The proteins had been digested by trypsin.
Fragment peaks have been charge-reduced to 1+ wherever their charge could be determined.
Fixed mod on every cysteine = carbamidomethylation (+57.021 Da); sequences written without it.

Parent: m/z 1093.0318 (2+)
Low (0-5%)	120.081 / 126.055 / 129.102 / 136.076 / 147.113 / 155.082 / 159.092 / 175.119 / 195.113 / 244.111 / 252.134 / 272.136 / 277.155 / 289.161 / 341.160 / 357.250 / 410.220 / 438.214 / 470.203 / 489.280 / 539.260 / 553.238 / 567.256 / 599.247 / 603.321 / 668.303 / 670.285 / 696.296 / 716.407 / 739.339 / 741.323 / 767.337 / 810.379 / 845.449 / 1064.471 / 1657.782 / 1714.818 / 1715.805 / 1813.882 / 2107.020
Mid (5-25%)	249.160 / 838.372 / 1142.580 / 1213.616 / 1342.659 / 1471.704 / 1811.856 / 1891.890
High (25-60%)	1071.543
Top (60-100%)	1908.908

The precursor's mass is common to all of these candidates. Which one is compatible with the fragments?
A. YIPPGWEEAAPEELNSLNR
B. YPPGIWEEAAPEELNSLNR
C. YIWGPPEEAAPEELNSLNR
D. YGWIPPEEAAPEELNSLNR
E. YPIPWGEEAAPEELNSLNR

Candidate A.

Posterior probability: 99%
Fragment annotation: imm(Y) at 136.076, int. PG at 155.082, imm(W) at 159.092, y1 at 175.119, int. PP at 195.113, a2 at 249.160, int. PPG at 252.134, y2-NH3 at 272.136, b2 at 277.155, y2 at 289.161, int. PGW at 341.160, int. PPGW at 438.214, int. PGWE at 470.203, y4 at 489.280, int. PPGWE at 567.256, int. PGWEE at 599.247, y5 at 603.321, int. PGWEEA at 670.285, int. PPGWEE at 696.296, y6 at 716.407, y7 at 845.449, y9 at 1071.543, y10 at 1142.580, y11 at 1213.616, y12 at 1342.659, y13 at 1471.704, y14 at 1657.782, y15 at 1714.818, y16 at 1811.856, y17-NH3 at 1891.890, y17 at 1908.908